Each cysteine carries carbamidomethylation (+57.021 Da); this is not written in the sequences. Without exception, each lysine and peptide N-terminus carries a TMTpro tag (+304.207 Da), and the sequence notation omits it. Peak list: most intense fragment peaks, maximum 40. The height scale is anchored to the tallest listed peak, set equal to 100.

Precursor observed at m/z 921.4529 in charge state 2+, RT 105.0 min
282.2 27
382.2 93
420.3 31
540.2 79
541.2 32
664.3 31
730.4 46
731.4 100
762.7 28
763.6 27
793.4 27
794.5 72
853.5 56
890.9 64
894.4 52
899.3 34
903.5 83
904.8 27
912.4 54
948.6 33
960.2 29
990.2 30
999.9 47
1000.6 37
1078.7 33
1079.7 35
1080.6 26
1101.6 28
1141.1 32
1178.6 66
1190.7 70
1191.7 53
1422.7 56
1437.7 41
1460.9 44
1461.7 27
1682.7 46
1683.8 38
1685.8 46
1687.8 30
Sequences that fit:
* DMLGNITGSEDETR, 90%
Modified residues: only the fixed ones
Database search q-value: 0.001
Protein match: Intermembrane lipid transfer protein VPS13B (VPS13B, Q7Z7G8)
Position in protein: 306-319
Assignments: {"420.3": "b1", "664.3": "b3", "793.4": "y7", "894.4": "y8", "912.4": "p-H2O++", "948.6": "b6", "1178.6": "y11", "1422.7": "y13", "1437.7": "b11"}

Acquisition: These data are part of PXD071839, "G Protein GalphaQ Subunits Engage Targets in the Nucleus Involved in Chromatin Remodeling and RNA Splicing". The biological material was derived from Homo sapiens. Sample conditions: strain: HEK293A; material: cells; extract: streptavidin pulldown of biotinylated proteins; multiplexed conditions: Galphaq(Q209L)-TurboID, Galphaq(wild type)-TurboID, TurboID-CaaX control. The proteins had been digested by trypsin. The instrument in this experiment was Orbitrap Fusion; ions were fragmented by CID. The fragment scans are low resolution (about ±0.5 m/z).